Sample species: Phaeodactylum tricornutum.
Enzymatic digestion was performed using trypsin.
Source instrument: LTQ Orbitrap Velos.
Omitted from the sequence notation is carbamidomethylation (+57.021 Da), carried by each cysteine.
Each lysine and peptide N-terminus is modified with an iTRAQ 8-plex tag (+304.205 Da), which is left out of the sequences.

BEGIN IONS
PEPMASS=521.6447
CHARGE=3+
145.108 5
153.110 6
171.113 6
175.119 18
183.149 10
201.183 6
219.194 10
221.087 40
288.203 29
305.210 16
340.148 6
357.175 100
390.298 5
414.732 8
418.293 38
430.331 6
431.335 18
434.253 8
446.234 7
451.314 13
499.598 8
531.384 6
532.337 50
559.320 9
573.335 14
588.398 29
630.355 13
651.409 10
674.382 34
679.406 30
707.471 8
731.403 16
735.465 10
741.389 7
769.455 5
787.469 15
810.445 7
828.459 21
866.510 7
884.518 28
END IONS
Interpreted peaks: 175.119 [y_1 +R] | 288.203 [y_2 +L] | 573.335 [y_5 +GLD] | 674.382 [y_6 +T] | 787.469 [y_7 +L] | 884.518 [y_8 +P] | 418.293 [b_1 +I] | 532.337 [b_2 +N] | 679.406 [b_3 +F] | 769.455 [y_7-H2O] | 866.510 [y_8-H2O] | 434.253 [y_8-NH3²⁺] | 390.298 [a_1] | 651.409 [a_3] | 171.113 [int. GL] | 305.210 [tag ion]
Proposed sequence: INFPLTGLDLR
Probability: 0.99
PTMs: only the fixed ones; Chemical formula: C65[13C]7H119N18[15N]O19; Mass error: -0.8 ppm; Matched intensity: 46%; Backbone bonds with an ion: 8 of 10; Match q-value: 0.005; Source protein: USP domain-containing protein (PTTT1_LOCUS30963, A0A8J9S9B5); Residues: 74-84; Taxon: Phaeodactylum tricornutum